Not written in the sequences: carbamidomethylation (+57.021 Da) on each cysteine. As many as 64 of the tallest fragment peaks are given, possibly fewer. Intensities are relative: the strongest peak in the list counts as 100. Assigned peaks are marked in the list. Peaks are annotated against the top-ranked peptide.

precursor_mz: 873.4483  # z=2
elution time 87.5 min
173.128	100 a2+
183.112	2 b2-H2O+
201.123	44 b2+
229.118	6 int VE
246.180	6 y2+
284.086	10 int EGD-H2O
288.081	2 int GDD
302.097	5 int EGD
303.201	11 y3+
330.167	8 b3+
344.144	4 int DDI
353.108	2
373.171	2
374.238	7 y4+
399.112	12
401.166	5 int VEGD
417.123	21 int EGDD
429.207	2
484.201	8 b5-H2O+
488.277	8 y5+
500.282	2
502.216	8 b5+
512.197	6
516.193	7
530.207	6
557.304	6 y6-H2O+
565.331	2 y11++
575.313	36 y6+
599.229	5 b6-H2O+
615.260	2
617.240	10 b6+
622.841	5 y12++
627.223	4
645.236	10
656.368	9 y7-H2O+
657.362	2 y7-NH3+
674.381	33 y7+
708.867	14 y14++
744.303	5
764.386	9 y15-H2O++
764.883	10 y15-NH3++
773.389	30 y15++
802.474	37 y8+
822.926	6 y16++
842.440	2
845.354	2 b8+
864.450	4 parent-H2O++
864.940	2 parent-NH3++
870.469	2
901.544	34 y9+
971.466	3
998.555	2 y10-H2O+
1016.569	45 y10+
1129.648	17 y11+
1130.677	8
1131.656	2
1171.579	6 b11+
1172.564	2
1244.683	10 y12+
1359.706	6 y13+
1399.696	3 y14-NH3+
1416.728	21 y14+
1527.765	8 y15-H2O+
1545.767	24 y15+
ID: TVEGDDIDVKVSNAGVK
Probability: 99%
Modified residues: none
Molecular formula: C73H124N20O29
Calculated monoisotopic mass: 1744.8843 Da
Precursor mass error: -1.3 ppm
Share of listed intensity explained: 89%
Backbone bonds with an ion: 15 of 16
Measured neutral mass: 1744.882 Da
Order taken from the database: V16-K17

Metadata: The sample: organism: Trichodesmium; material: colonies of mixed morphology; setting: open ocean surface, subtropical Atlantic; extract: SDS protein extract, tryptic digest. Enzyme: trypsin. Data were collected on Q Exactive HF.